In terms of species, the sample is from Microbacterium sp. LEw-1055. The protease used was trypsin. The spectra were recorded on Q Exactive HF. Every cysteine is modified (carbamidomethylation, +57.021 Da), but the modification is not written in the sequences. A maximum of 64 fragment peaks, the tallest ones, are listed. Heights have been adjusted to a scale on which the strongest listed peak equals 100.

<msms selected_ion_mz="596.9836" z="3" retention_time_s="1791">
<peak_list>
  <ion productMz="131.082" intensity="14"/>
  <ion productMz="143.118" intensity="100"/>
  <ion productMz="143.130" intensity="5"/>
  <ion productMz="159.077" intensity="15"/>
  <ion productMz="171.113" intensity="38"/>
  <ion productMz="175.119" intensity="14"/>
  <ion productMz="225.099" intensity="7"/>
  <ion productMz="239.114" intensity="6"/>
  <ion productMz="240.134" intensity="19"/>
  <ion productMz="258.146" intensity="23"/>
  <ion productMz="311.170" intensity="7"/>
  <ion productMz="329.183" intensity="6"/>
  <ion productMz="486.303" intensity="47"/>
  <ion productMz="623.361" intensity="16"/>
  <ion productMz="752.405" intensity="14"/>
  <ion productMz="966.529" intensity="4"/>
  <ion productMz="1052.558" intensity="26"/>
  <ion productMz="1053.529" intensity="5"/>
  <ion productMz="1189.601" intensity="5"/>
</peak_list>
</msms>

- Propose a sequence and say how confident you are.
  {"AVSAVATHSNVEHPLTR": 0.99}

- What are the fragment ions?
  [(131.082, "internal SA-CO"), (143.118, "a2"), (159.077, "internal SA"), (171.113, "b2"), (175.119, "y1"), (225.099, "internal HS"), (239.114, "internal TH"), (240.134, "b3-H2O"), (258.146, "b3"), (311.170, "b4-H2O"), (329.183, "b4"), (486.303, "y4"), (623.361, "y5"), (752.405, "y6"), (1052.558, "y9"), (1189.601, "y10")]